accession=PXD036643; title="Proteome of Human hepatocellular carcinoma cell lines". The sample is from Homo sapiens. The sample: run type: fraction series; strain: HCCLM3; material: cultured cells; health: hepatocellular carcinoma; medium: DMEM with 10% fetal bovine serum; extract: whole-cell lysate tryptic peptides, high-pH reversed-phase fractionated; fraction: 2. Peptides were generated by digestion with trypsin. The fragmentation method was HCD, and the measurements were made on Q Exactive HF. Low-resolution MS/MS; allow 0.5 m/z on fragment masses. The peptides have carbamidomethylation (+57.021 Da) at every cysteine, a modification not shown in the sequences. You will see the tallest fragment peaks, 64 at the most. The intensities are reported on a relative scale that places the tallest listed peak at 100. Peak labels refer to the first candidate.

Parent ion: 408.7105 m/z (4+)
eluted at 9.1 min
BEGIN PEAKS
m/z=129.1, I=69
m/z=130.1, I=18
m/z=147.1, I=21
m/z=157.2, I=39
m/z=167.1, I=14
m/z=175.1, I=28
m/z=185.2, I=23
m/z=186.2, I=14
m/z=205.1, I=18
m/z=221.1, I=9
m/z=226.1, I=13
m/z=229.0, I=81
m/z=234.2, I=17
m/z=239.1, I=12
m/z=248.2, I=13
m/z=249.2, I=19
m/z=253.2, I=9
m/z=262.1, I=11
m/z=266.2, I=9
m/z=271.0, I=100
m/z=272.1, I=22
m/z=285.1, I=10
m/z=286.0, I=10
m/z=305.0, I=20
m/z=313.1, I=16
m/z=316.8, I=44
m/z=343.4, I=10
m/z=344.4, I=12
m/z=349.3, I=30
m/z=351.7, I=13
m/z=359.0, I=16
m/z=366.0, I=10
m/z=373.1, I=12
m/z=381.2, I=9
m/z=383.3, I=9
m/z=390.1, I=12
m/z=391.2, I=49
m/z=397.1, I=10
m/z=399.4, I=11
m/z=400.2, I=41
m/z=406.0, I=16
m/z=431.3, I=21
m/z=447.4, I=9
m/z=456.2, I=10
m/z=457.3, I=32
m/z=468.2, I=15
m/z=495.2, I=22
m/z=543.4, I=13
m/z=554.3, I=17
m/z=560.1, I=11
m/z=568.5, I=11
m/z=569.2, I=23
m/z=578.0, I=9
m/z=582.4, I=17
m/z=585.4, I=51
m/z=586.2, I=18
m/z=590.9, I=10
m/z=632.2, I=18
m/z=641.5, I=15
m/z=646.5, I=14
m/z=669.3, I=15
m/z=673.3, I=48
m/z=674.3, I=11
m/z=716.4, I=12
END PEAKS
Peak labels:
y1 175.1
y2 272.1
y3 400.2
y4 457.3
y6 673.3
y7^3 271.0
y8^2 456.2
y10^2 578.0
y11^2 646.5
y1-18 157.2
a2 185.2
y6 M+1 674.3
First choice: VIQHQDTHSEGKPR, 99%
Formula: C68H110N24O23 | Monoisotopic mass: 1630.8176 Da | Precursor mass error: -2.9 ppm | Intensity explained: 28% | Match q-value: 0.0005 | From protein: Zinc finger protein 584 (ZNF584, Q8IVC4) | Organism: Homo sapiens | Residues whose order the peaks leave open: V1-Q3, Q5-D6, S9-E10